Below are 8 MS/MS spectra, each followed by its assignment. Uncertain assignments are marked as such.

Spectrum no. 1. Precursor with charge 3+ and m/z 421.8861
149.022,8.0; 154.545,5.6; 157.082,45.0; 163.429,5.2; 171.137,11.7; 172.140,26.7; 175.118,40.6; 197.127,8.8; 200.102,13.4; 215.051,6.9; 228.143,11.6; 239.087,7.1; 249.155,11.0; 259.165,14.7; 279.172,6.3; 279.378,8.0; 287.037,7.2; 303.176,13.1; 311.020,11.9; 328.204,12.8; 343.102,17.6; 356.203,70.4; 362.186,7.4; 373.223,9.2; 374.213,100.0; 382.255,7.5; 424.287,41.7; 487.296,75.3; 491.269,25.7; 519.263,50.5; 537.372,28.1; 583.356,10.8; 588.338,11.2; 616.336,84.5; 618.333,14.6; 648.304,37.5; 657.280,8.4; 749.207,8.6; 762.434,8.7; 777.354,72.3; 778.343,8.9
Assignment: RAQYEEIAQR - secure
Precursor mass error: -0.2 ppm
Intensity explained: 62%
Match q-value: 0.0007
Fragment ions:
149.022,8.0 "?"; 154.545,5.6 "?"; 157.082,45.0 "?"; 163.429,5.2 "?"; 171.137,11.7 "?"; 172.140,26.7 "?"; 175.118,40.6 "y1"; 197.127,8.8 "?"; 200.102,13.4 "int. AQ"; 215.051,6.9 "?"; 228.143,11.6 "b2"; 239.087,7.1 "?"; 249.155,11.0 "?"; 259.165,14.7 "?"; 279.172,6.3 "?"; 279.378,8.0 "?"; 287.037,7.2 "?"; 303.176,13.1 "y2"; 311.020,11.9 "?"; 328.204,12.8 "a3"; 343.102,17.6 "?"; 356.203,70.4 "b3"; 362.186,7.4 "?"; 373.223,9.2 "?"; 374.213,100.0 "y3"; 382.255,7.5 "?"; 424.287,41.7 "?"; 487.296,75.3 "y4"; 491.269,25.7 "a4"; 519.263,50.5 "b4"; 537.372,28.1 "?"; 583.356,10.8 "?"; 588.338,11.2 "?"; 616.336,84.5 "y5"; 618.333,14.6 "?"; 648.304,37.5 "b5"; 657.280,8.4 "?"; 749.207,8.6 "?"; 762.434,8.7 "?"; 777.354,72.3 "b6"; 778.343,8.9 "?"

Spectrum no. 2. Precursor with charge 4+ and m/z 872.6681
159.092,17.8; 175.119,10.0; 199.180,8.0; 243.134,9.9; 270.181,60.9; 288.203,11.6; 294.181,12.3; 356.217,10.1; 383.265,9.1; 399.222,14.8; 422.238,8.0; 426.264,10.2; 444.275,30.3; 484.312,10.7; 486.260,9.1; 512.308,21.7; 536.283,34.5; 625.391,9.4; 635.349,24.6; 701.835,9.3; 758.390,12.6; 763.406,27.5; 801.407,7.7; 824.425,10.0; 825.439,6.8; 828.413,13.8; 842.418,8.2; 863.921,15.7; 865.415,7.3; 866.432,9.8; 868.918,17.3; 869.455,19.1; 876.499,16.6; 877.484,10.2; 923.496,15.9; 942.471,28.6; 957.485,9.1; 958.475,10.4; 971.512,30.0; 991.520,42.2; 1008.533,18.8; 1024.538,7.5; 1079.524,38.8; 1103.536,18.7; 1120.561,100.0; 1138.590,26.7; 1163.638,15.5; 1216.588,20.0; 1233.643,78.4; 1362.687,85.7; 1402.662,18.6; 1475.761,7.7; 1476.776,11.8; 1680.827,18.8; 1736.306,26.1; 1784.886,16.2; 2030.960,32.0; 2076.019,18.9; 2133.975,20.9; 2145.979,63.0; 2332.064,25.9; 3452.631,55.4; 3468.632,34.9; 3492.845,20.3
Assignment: unidentified

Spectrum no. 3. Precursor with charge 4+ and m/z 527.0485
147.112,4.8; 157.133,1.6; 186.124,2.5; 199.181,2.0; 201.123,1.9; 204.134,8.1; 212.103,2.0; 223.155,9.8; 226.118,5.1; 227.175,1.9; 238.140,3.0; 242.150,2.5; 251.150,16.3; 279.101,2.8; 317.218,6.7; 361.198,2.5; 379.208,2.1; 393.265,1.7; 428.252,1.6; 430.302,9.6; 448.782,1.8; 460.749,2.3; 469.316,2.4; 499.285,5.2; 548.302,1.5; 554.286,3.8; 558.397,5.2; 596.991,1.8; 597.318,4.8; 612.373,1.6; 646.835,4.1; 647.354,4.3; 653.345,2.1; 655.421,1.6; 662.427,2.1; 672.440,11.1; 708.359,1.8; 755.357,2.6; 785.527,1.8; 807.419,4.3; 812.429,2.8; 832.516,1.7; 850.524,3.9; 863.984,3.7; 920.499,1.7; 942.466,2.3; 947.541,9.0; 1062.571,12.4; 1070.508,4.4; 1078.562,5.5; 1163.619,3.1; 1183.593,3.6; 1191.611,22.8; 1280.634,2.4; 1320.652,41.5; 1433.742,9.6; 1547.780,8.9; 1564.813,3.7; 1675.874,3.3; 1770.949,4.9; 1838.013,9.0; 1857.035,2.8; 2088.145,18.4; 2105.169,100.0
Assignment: HLQLAIRN(+0.98)DEELNKLLGK - secure
Precursor mass error: +0.4 ppm
Intensity explained: 75%
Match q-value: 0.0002
Fragment ions:
147.112,4.8 "y1"; 157.133,1.6 "?"; 186.124,2.5 "y2-18"; 199.181,2.0 "int. LL-28"; 201.123,1.9 "?"; 204.134,8.1 "y2"; 212.103,2.0 "?"; 223.155,9.8 "a2"; 226.118,5.1 "?"; 227.175,1.9 "int. LL"; 238.140,3.0 "b4-17^2+"; 242.150,2.5 "int. LQ"; 251.150,16.3 "b2"; 279.101,2.8 "?"; 317.218,6.7 "y3"; 361.198,2.5 "b3-18"; 379.208,2.1 "b3"; 393.265,1.7 "y7^2+"; 428.252,1.6 "?"; 430.302,9.6 "y4"; 448.782,1.8 "y8-18^2+"; 460.749,2.3 "?"; 469.316,2.4 "int. LNKL"; 499.285,5.2 "?"; 548.302,1.5 "?"; 554.286,3.8 "?"; 558.397,5.2 "y5"; 596.991,1.8 "b15^3+"; 597.318,4.8 "?"; 612.373,1.6 "?"; 646.835,4.1 "?"; 647.354,4.3 "?"; 653.345,2.1 "?"; 655.421,1.6 "?"; 662.427,2.1 "?"; 672.440,11.1 "y6"; 708.359,1.8 "?"; 755.357,2.6 "?"; 785.527,1.8 "y7"; 807.419,4.3 "?"; 812.429,2.8 "?"; 832.516,1.7 "b7"; 850.524,3.9 "?"; 863.984,3.7 "y15^2+"; 920.499,1.7 "?"; 942.466,2.3 "?"; 947.541,9.0 "b8"; 1062.571,12.4 "b9"; 1070.508,4.4 "?"; 1078.562,5.5 "?"; 1163.619,3.1 "a10"; 1183.593,3.6 "?"; 1191.611,22.8 "b10"; 1280.634,2.4 "?"; 1320.652,41.5 "b11"; 1433.742,9.6 "b12"; 1547.780,8.9 "b13"; 1564.813,3.7 "?"; 1675.874,3.3 "b14"; 1770.949,4.9 "b15-18"; 1838.013,9.0 "y16-17"; 1857.035,2.8 "?"; 2088.145,18.4 "?"; 2105.169,100.0 "parent"

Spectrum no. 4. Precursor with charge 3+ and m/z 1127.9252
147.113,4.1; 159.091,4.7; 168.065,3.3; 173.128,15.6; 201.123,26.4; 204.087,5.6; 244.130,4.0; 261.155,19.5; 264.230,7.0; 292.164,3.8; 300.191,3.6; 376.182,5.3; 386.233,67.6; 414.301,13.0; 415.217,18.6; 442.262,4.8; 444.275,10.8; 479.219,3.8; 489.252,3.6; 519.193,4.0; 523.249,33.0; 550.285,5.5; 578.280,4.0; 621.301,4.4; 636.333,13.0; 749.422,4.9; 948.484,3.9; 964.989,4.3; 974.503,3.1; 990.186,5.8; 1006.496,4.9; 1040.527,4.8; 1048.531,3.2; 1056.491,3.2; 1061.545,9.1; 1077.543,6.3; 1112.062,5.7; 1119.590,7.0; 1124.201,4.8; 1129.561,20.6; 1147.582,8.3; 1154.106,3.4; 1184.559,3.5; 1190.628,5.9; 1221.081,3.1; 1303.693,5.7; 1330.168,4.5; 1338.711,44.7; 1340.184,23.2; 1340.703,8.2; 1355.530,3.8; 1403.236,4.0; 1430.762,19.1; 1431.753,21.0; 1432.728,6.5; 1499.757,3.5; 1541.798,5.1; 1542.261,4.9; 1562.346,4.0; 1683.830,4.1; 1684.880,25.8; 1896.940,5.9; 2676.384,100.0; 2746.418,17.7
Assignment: SIVDYKPNLDLLEQQH(+57.02)QLIQEALIFDNK - outside chance
Fragment ions:
147.113,4.1 "y1"; 159.091,4.7 "?"; 168.065,3.3 "?"; 173.128,15.6 "a2"; 201.123,26.4 "b2"; 204.087,5.6 "?"; 244.130,4.0 "y2-17"; 261.155,19.5 "y2"; 264.230,7.0 "?"; 292.164,3.8 "int. YK"; 300.191,3.6 "b3"; 376.182,5.3 "y3"; 386.233,67.6 "?"; 414.301,13.0 "?"; 415.217,18.6 "b4"; 442.262,4.8 "?"; 444.275,10.8 "?"; 479.219,3.8 "?"; 489.252,3.6 "?"; 519.193,4.0 "?"; 523.249,33.0 "y4"; 550.285,5.5 "a5"; 578.280,4.0 "b5"; 621.301,4.4 "?"; 636.333,13.0 "y5"; 749.422,4.9 "y6"; 948.484,3.9 "?"; 964.989,4.3 "?"; 974.503,3.1 "?"; 990.186,5.8 "?"; 1006.496,4.9 "?"; 1040.527,4.8 "?"; 1048.531,3.2 "?"; 1056.491,3.2 "?"; 1061.545,9.1 "?"; 1077.543,6.3 "y9"; 1112.062,5.7 "?"; 1119.590,7.0 "?"; 1124.201,4.8 "?"; 1129.561,20.6 "?"; 1147.582,8.3 "?"; 1154.106,3.4 "?"; 1184.559,3.5 "?"; 1190.628,5.9 "y10"; 1221.081,3.1 "?"; 1303.693,5.7 "?"; 1330.168,4.5 "?"; 1338.711,44.7 "y22^2+"; 1340.184,23.2 "?"; 1340.703,8.2 "?"; 1355.530,3.8 "?"; 1403.236,4.0 "?"; 1430.762,19.1 "?"; 1431.753,21.0 "?"; 1432.728,6.5 "?"; 1499.757,3.5 "?"; 1541.798,5.1 "y25^2+"; 1542.261,4.9 "?"; 1562.346,4.0 "?"; 1683.830,4.1 "?"; 1684.880,25.8 "?"; 1896.940,5.9 "?"; 2676.384,100.0 "y22"; 2746.418,17.7 "b23"

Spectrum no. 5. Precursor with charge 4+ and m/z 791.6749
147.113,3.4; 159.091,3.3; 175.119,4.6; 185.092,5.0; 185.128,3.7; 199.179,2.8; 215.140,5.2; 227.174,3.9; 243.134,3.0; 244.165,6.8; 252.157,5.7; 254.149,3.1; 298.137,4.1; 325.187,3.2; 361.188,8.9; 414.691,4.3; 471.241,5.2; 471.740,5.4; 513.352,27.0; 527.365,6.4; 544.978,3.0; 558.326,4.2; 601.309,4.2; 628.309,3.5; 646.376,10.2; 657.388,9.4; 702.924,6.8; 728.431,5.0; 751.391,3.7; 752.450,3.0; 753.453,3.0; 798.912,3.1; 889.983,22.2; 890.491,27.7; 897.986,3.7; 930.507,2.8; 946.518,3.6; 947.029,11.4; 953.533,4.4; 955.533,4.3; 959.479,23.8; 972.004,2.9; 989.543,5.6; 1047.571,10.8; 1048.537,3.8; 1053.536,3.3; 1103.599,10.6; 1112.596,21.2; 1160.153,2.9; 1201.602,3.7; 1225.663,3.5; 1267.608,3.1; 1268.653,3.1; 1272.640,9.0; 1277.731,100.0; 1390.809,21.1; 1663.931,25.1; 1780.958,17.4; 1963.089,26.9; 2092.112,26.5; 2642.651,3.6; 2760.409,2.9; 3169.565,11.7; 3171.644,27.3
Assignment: K(+14.02)DGNASGTTLLEALDC(+57.02)ILPPTRPTDKPLR - outside chance; else KD(+14.02)GNASGTTLLEALDC(+57.02)ILPPTRPTDKPLR - outside chance
Same sequence; the site is what is uncertain.
Fragment ions, assuming the first:
147.113,3.4 "?"; 159.091,3.3 "?"; 175.119,4.6 "y1"; 185.092,5.0 "?"; 185.128,3.7 "int. AL"; 199.179,2.8 "int. LL-28"; 215.140,5.2 "int. TL"; 227.174,3.9 "int. LL"; 243.134,3.0 "int. LE"; 244.165,6.8 "?"; 252.157,5.7 "?"; 254.149,3.1 "?"; 298.137,4.1 "b3-17"; 325.187,3.2 "?"; 361.188,8.9 "?"; 414.691,4.3 "b9-18^2+"; 471.241,5.2 "b10-18^2+"; 471.740,5.4 "b10-18^2+ isotope"; 513.352,27.0 "y4"; 527.365,6.4 "?"; 544.978,3.0 "?"; 558.326,4.2 "?"; 601.309,4.2 "b12^2+"; 628.309,3.5 "b13-17^2+"; 646.376,10.2 "?"; 657.388,9.4 "?"; 702.924,6.8 "?"; 728.431,5.0 "?"; 751.391,3.7 "?"; 752.450,3.0 "y13^2+"; 753.453,3.0 "?"; 798.912,3.1 "?"; 889.983,22.2 "y15^2+"; 890.491,27.7 "y15^2+ isotope"; 897.986,3.7 "?"; 930.507,2.8 "?"; 946.518,3.6 "y16^2+"; 947.029,11.4 "?"; 953.533,4.4 "?"; 955.533,4.3 "?"; 959.479,23.8 "b10"; 972.004,2.9 "?"; 989.543,5.6 "?"; 1047.571,10.8 "?"; 1048.537,3.8 "?"; 1053.536,3.3 "?"; 1103.599,10.6 "?"; 1112.596,21.2 "?"; 1160.153,2.9 "?"; 1201.602,3.7 "b12"; 1225.663,3.5 "?"; 1267.608,3.1 "?"; 1268.653,3.1 "b24^2+"; 1272.640,9.0 "b13"; 1277.731,100.0 "y11"; 1390.809,21.1 "y12"; 1663.931,25.1 "y14"; 1780.958,17.4 "?"; 1963.089,26.9 "y17"; 2092.112,26.5 "y18"; 2642.651,3.6 "?"; 2760.409,2.9 "?"; 3169.565,11.7 "?"; 3171.644,27.3 "?"

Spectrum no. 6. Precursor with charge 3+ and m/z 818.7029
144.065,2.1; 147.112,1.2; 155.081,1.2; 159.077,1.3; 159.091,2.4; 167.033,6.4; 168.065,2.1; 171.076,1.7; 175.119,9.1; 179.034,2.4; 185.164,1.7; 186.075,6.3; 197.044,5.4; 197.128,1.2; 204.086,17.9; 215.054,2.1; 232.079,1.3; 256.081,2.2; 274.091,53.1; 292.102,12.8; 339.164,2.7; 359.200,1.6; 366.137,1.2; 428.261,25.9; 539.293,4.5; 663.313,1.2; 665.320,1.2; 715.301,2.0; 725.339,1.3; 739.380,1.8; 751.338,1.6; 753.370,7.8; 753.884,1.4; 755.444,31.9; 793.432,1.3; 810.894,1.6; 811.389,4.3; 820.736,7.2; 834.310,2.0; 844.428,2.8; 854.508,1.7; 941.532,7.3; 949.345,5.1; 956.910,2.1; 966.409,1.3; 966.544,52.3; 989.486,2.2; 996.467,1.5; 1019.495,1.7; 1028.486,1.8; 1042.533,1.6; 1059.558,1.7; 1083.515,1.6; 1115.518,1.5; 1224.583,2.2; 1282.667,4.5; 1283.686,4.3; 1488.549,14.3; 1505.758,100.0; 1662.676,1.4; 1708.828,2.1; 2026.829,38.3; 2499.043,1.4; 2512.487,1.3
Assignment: RC(+57.02)ELC(+57.02)DDGYFGDPLGRN(+0.98)GPVR - uncertain
Fragment ions:
144.065,2.1 "?"; 147.112,1.2 "?"; 155.081,1.2 "int. GP"; 159.077,1.3 "?"; 159.091,2.4 "?"; 167.033,6.4 "?"; 168.065,2.1 "?"; 171.076,1.7 "?"; 175.119,9.1 "y1"; 179.034,2.4 "?"; 185.164,1.7 "?"; 186.075,6.3 "?"; 197.044,5.4 "?"; 197.128,1.2 "int. PV"; 204.086,17.9 "?"; 215.054,2.1 "?"; 232.079,1.3 "?"; 256.081,2.2 "?"; 274.091,53.1 "?"; 292.102,12.8 "?"; 339.164,2.7 "?"; 359.200,1.6 "?"; 366.137,1.2 "?"; 428.261,25.9 "y4"; 539.293,4.5 "int. PLGRN(+0.98)"; 663.313,1.2 "?"; 665.320,1.2 "?"; 715.301,2.0 "?"; 725.339,1.3 "?"; 739.380,1.8 "y7-17"; 751.338,1.6 "?"; 753.370,7.8 "y14^2+"; 753.884,1.4 "?"; 755.444,31.9 "?"; 793.432,1.3 "?"; 810.894,1.6 "y15^2+"; 811.389,4.3 "?"; 820.736,7.2 "?"; 834.310,2.0 "b6"; 844.428,2.8 "?"; 854.508,1.7 "?"; 941.532,7.3 "?"; 949.345,5.1 "b7"; 956.910,2.1 "?"; 966.409,1.3 "?"; 966.544,52.3 "y9"; 989.486,2.2 "?"; 996.467,1.5 "?"; 1019.495,1.7 "?"; 1028.486,1.8 "?"; 1042.533,1.6 "?"; 1059.558,1.7 "?"; 1083.515,1.6 "?"; 1115.518,1.5 "?"; 1224.583,2.2 "?"; 1282.667,4.5 "?"; 1283.686,4.3 "?"; 1488.549,14.3 "b12"; 1505.758,100.0 "y14"; 1662.676,1.4 "?"; 1708.828,2.1 "?"; 2026.829,38.3 "b17"; 2499.043,1.4 "?"; 2512.487,1.3 "?"

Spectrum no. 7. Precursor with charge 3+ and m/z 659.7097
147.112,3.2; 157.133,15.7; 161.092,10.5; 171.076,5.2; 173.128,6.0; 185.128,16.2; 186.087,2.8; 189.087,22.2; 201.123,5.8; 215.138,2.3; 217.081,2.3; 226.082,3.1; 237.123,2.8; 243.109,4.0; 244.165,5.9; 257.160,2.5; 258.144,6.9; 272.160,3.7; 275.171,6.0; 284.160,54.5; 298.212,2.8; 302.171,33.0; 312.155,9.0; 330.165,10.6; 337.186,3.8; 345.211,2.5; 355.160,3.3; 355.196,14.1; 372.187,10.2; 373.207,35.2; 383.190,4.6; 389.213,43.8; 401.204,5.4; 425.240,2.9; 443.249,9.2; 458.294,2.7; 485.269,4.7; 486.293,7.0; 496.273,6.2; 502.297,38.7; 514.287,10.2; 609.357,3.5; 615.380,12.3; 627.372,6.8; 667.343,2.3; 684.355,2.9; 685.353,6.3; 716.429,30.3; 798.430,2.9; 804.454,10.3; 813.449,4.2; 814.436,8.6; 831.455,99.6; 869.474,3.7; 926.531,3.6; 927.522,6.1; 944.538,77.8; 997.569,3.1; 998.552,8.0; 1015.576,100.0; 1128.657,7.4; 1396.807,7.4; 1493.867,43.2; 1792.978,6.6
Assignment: ALGQNPTNAEVLK(+14.02)VLGNPK - outside chance; else ALGQNPTNAE(+14.02)VLKVLGNPK - outside chance
Same sequence; the site is what is uncertain.
Fragment ions, assuming the first:
147.112,3.2 "y1"; 157.133,15.7 "a2"; 161.092,10.5 "?"; 171.076,5.2 "?"; 173.128,6.0 "?"; 185.128,16.2 "b2"; 186.087,2.8 "?"; 189.087,22.2 "?"; 201.123,5.8 "?"; 215.138,2.3 "?"; 217.081,2.3 "?"; 226.082,3.1 "?"; 237.123,2.8 "?"; 243.109,4.0 "?"; 244.165,5.9 "y2"; 257.160,2.5 "?"; 258.144,6.9 "?"; 272.160,3.7 "?"; 275.171,6.0 "?"; 284.160,54.5 "?"; 298.212,2.8 "?"; 302.171,33.0 "?"; 312.155,9.0 "?"; 330.165,10.6 "?"; 337.186,3.8 "?"; 345.211,2.5 "?"; 355.160,3.3 "?"; 355.196,14.1 "?"; 372.187,10.2 "?"; 373.207,35.2 "?"; 383.190,4.6 "?"; 389.213,43.8 "?"; 401.204,5.4 "?"; 425.240,2.9 "?"; 443.249,9.2 "?"; 458.294,2.7 "?"; 485.269,4.7 "?"; 486.293,7.0 "?"; 496.273,6.2 "?"; 502.297,38.7 "?"; 514.287,10.2 "?"; 609.357,3.5 "?"; 615.380,12.3 "?"; 627.372,6.8 "y6"; 667.343,2.3 "?"; 684.355,2.9 "?"; 685.353,6.3 "?"; 716.429,30.3 "?"; 798.430,2.9 "?"; 804.454,10.3 "y15^2+"; 813.449,4.2 "?"; 814.436,8.6 "?"; 831.455,99.6 "?"; 869.474,3.7 "?"; 926.531,3.6 "?"; 927.522,6.1 "?"; 944.538,77.8 "y18-18^2+"; 997.569,3.1 "?"; 998.552,8.0 "?"; 1015.576,100.0 "?"; 1128.657,7.4 "?"; 1396.807,7.4 "y13"; 1493.867,43.2 "y14"; 1792.978,6.6 "y17"

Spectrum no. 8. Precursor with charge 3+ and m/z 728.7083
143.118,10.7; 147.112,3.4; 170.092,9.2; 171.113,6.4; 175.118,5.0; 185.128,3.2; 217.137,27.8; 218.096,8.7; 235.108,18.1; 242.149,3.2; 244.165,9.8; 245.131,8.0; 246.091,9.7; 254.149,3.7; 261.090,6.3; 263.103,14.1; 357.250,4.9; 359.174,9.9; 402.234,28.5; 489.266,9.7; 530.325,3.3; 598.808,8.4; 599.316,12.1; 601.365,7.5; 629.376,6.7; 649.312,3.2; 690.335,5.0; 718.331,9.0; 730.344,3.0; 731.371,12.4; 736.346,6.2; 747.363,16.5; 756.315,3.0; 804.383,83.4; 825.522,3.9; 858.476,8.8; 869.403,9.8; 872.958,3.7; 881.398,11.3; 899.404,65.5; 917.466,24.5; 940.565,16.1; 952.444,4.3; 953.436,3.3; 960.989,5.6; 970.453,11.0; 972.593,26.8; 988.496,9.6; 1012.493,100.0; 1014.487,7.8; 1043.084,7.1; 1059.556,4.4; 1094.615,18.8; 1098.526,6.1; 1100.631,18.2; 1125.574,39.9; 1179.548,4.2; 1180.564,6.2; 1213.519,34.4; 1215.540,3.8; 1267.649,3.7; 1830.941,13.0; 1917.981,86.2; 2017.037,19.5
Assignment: (+27.99)-MRYVASYLLAALGGNSSPSAK - favoured
Fragment ions:
143.118,10.7 "int. VA-28"; 147.112,3.4 "y1"; 170.092,9.2 "?"; 171.113,6.4 "int. VA"; 175.118,5.0 "?"; 185.128,3.2 "int. LA"; 217.137,27.8 "?"; 218.096,8.7 "?"; 235.108,18.1 "?"; 242.149,3.2 "int. ALG"; 244.165,9.8 "?"; 245.131,8.0 "?"; 246.091,9.7 "?"; 254.149,3.7 "?"; 261.090,6.3 "?"; 263.103,14.1 "?"; 357.250,4.9 "?"; 359.174,9.9 "?"; 402.234,28.5 "y4"; 489.266,9.7 "y5"; 530.325,3.3 "?"; 598.808,8.4 "b10^2+"; 599.316,12.1 "?"; 601.365,7.5 "?"; 629.376,6.7 "?"; 649.312,3.2 "b5"; 690.335,5.0 "y7"; 718.331,9.0 "b6-18"; 730.344,3.0 "?"; 731.371,12.4 "?"; 736.346,6.2 "b6"; 747.363,16.5 "y8"; 756.315,3.0 "?"; 804.383,83.4 "y9"; 825.522,3.9 "?"; 858.476,8.8 "?"; 869.403,9.8 "?"; 872.958,3.7 "?"; 881.398,11.3 "b7-18"; 899.404,65.5 "b7"; 917.466,24.5 "y10"; 940.565,16.1 "?"; 952.444,4.3 "?"; 953.436,3.3 "?"; 960.989,5.6 "?"; 970.453,11.0 "?"; 972.593,26.8 "?"; 988.496,9.6 "y11"; 1012.493,100.0 "b8"; 1014.487,7.8 "?"; 1043.084,7.1 "?"; 1059.556,4.4 "?"; 1094.615,18.8 "?"; 1098.526,6.1 "?"; 1100.631,18.2 "?"; 1125.574,39.9 "b9"; 1179.548,4.2 "?"; 1180.564,6.2 "?"; 1213.519,34.4 "?"; 1215.540,3.8 "?"; 1267.649,3.7 "b11"; 1830.941,13.0 "?"; 1917.981,86.2 "?"; 2017.037,19.5 "?"

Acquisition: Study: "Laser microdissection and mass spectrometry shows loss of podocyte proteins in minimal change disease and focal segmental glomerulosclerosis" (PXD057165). Derived from Homo sapiens. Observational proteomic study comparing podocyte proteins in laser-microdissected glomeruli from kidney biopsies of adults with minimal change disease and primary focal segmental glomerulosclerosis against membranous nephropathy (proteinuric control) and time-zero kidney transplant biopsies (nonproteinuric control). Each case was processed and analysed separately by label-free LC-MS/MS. Proteolysis was carried out with trypsin. MS used: Q Exactive.